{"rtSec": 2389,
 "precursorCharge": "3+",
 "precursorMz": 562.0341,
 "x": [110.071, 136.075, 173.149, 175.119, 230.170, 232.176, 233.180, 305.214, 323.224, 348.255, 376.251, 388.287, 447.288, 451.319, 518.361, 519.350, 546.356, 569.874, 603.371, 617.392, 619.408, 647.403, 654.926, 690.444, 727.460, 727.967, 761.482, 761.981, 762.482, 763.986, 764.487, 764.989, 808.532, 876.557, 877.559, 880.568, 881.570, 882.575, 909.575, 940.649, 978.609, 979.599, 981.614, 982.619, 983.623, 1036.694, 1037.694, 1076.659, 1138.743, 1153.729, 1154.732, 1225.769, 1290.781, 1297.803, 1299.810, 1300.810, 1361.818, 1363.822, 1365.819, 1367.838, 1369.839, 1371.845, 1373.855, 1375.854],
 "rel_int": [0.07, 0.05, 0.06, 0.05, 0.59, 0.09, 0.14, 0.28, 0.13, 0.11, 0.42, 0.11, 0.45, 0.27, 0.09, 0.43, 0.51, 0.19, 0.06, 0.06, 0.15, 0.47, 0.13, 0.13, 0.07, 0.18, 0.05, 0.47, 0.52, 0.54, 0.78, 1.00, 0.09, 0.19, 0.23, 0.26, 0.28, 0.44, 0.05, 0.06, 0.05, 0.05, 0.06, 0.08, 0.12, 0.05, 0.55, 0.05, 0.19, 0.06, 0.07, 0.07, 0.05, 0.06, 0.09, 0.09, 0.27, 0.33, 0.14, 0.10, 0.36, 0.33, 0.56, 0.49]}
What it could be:
1. [TMTpro]-AAVTPGK[TMTpro]K[TMTpro], near certain
Precursor error: -3.6 ppm; Organism: Homo sapiens
Ion assignments: whole tag = 305.214, a1+ = 348.255, b1+ = 376.251, b2+ = 447.288, y1+ = 451.319, a3+ = 518.361, y4++ = 519.350, b3+ = 546.356, y5++ = 569.874, b7++ = 617.392, y6++ = 619.408, b4+ = 647.403, y7++ = 654.926, y3+ = 940.649, y4+ = 1037.694, y5+ = 1138.743

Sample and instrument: The sample material stems from Homo sapiens. Digested with trypsin. Precursors were fragmented using HCD; instrument: Orbitrap Exploris 480.